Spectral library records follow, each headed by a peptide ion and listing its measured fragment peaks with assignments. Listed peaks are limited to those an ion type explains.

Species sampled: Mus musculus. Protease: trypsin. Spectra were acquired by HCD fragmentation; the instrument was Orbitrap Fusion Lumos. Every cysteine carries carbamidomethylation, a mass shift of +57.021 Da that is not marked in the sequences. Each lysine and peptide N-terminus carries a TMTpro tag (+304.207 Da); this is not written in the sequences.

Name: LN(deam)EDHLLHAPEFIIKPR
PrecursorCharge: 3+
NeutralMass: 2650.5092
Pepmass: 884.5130
mzs: [1303.809, 457.731, 777.398, 1374.844, 110.071, 914.457, 514.274, 1140.621, 639.344, 756.456, 1027.537, 570.816, 1624.991, 1511.896, 886.461, 674.865, 1032.644, 209.103, 1277.680, 662.361, 175.119, 298.139, 120.081]
intensities: [100, 50, 40, 40, 37, 31, 25, 22, 18, 15, 15, 13, 12, 11, 10, 9, 9, 8, 7, 7, 6, 6, 4]
label: ["y8", "b5++", "b4", "y9", "immonium H", "b5", "b6++", "b7", "b8++", "y10++", "b6", "b7++", "y11", "y10", "a5", "b9++", "internal PEFIIK", "internal HA", "b8", "b3", "y1", "internal APE", "immonium F"]
Est. probability: 90%